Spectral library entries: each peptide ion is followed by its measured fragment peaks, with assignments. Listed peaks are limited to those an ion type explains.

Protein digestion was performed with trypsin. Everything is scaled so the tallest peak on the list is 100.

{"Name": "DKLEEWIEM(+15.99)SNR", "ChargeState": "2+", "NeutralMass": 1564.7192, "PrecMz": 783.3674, "peak_mz": [159.09, 175.12, 226.12, 244.13, 289.16, 339.20, 357.21, 376.20, 588.27, 652.28, 765.36, 887.44, 951.43, 1016.48, 1145.52, 1258.61], "int": [8, 35, 100, 57, 11, 69, 33, 12, 58, 23, 28, 84, 45, 61, 90, 54], "annotation": ["imm W", "y1", "b2-H2O", "b2", "y2", "b3-H2O", "b3", "y3", "y5-CH4SO", "y5", "y6", "y7-CH4SO", "y7", "y8-CH4SO", "y9-CH4SO", "y10-CH4SO"]}
Certainty: 0.99

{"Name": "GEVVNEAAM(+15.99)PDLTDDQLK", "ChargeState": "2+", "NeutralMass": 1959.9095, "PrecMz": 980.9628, "peak_mz": [214.12, 216.10, 226.08, 244.09, 258.14, 286.14, 297.12, 315.13, 343.16, 385.21, 386.17, 388.26, 482.22, 503.28, 542.24, 611.27, 618.30, 628.29, 657.27, 682.31, 719.36, 770.36, 832.44, 853.40, 947.46, 1027.50, 1044.52, 1127.55, 1191.56, 1198.60, 1262.61, 1269.63, 1333.63, 1462.70], "int": [2, 1, 3, 10, 8, 22, 3, 7, 3, 3, 3, 6, 3, 10, 3, 5, 8, 1, 4, 6, 10, 2, 21, 1, 2, 2, 100, 7, 15, 23, 11, 12, 10, 2], "annotation": ["internal-VN", "internal-NE-CO", "internal-NE-H2O", "internal-NE", "a3", "b3", "internal-NEA-H2O", "internal-NEA", "internal-VNE", "b4", "internal-NEAA", "y3", "b5-NH3", "y4", "internal-PDLTD", "b6-NH3", "y5", "b6", "internal-PDLTDD", "b7-NH3", "y6", "b8", "y7", "b9-CH4SO", "y8", "y9-NH3", "y9", "y10-CH4SO", "y10", "y11-CH4SO", "y11", "y12-CH4SO", "y12", "y13"]}
Certainty: 0.95

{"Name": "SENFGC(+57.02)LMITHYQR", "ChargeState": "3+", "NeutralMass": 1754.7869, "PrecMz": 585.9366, "peak_mz": [217.08, 466.24, 603.30, 639.81, 704.35, 817.43, 948.47], "int": [37, 24, 40, 18, 100, 36, 56], "annotation": ["b2", "y3", "y4", "y10++", "y5", "y6", "y7"]}
Certainty: 0.99